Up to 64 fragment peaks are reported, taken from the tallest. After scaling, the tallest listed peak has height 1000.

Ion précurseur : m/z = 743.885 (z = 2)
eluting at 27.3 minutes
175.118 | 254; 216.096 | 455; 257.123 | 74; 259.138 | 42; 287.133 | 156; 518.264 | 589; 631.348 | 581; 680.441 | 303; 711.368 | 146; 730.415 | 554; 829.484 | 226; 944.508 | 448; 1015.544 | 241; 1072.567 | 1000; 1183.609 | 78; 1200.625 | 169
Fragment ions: 175.118 (y1); 518.264 (y5); 631.348 (y6); 730.415 (y7); 829.484 (y8); 944.508 (y9); 1015.544 (y10); 1072.567 (y11); 1200.625 (y12); 216.096 (b3); 287.133 (b4); 259.138 (a4); 257.123 (internal GAQ)
Candidate: SAGAQGADVVIGSAQR
Confidence in the match: 99%
Competing matches: none in contention
Modified residues: none | Explained intensity: 90% | Backbone bonds with an ion: 10 of 15 | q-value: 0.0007 | Residues whose order the peaks leave open: S1-G3, G12-Q15

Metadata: Protease for the digest: trypsin. What were the spectra measured on? Q Exactive.